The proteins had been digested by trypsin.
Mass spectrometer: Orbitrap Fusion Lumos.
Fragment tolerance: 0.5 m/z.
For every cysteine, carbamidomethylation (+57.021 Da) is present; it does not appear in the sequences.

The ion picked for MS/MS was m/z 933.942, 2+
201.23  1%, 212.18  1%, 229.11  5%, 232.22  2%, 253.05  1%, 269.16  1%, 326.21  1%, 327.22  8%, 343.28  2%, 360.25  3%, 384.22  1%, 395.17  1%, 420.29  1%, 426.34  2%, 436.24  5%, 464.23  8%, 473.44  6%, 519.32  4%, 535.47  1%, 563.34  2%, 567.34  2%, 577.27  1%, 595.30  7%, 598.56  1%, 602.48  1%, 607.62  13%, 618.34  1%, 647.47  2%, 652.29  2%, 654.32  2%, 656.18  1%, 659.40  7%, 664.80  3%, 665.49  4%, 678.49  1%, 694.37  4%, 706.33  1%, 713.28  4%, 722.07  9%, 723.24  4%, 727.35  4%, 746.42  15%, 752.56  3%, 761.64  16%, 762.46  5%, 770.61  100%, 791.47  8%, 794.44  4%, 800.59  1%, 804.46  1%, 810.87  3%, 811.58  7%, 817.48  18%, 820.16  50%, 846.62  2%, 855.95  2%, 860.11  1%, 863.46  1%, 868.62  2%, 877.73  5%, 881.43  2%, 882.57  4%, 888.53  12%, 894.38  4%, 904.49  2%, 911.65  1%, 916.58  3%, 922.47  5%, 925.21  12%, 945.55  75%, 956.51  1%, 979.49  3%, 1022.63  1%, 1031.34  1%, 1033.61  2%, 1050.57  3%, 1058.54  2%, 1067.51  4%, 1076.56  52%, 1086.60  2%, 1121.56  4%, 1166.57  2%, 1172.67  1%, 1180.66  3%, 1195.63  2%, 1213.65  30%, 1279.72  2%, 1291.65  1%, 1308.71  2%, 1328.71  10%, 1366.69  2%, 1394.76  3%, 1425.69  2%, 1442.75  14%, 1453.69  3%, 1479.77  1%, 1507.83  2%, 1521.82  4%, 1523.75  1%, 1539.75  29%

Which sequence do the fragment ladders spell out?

In neutral form, the 2+ precursor at m/z 933.942 has a mass of 1865.869 Da.

Stepping through the y ions from the C-terminus, beginning from water plus a proton (19.018):
y2 232.22: +213.20 = perhaps G + R, or N + V (order unknown)
y3 360.25: +128.03 = K/Q
y? 659.40: +299.15 = perhaps L/I + W (order unknown)
y? 746.42: +87.02 = S
y? 817.48: +71.06 = A
y? 888.53: +71.05 = A
y? 945.55: +57.02 = G
y? 1076.56: +131.01 = M
y? 1213.65: +137.09 = H
y? 1328.71: +115.06 = D
y? 1442.75: +114.04 = N
y? 1539.75: +97.00 = P
Subtract the last y ion from the whole peptide (MH+): 327.13 = a gap of unknown composition

Starting from a proton (1.007), the b series reads from the N-terminus:
b2 229.11: +228.10 = perhaps D + L/I, or E + V, or M + P, or N + N (order unknown)
b? 654.32: +425.21 = a gap of unknown composition
b? 791.47: +137.15 = H
b? 922.47: +131.00 = M
b? 979.49: +57.02 = G
b? 1050.57: +71.08 = A
b? 1121.56: +70.99 = A
b? 1394.76: +273.20 = perhaps C(+57.02) + L/I, or S + W (order unknown)

b 229.11 plus y 1539.75 differs from the neutral mass plus two protons by 99.02 = V
b 1394.76 plus y 659.40 differs from the neutral mass plus two protons by 186.28 = perhaps W, or A + D, or E + G, or S + V (order unknown)
b 1394.76 plus y 360.25 differs from the neutral mass plus two protons by 112.87 = L/I

That gives [gap 228.10]VPNDHMGAAS[gap 186.28]L(K/Q)[gap 213.20]; these steps do not settle the rest. Any L could be I.

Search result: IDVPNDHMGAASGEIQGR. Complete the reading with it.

ID accounts for the 228.10 gap (calc. 228.111).
GE accounts for the 186.28 gap (calc. 186.064).
GR accounts for the 213.20 gap (calc. 213.123).
Its calculated mass is 1865.869 Da, and the precursor gives 1865.869.

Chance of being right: 99%
Peaks accounted for:
229.11 b2
232.22 y2
360.25 y3
464.23 y10-H2O^2+
607.62 y12^2+
654.32 b6
659.40 y6
664.80 y13^2+
722.07 y14^2+
746.42 y7
761.64 y15-H2O^2+
770.61 y15^2+
791.47 b7
817.48 y8
820.16 y16^2+
888.53 y9
894.38 a8
922.47 b8
925.21 p-H2O^2+
945.55 y10
979.49 b9
1050.57 b10
1076.56 y11
1121.56 b11
1180.66 a12
1213.65 y12
1328.71 y13
1394.76 b14
1442.75 y14
1521.82 y15-H2O
1539.75 y15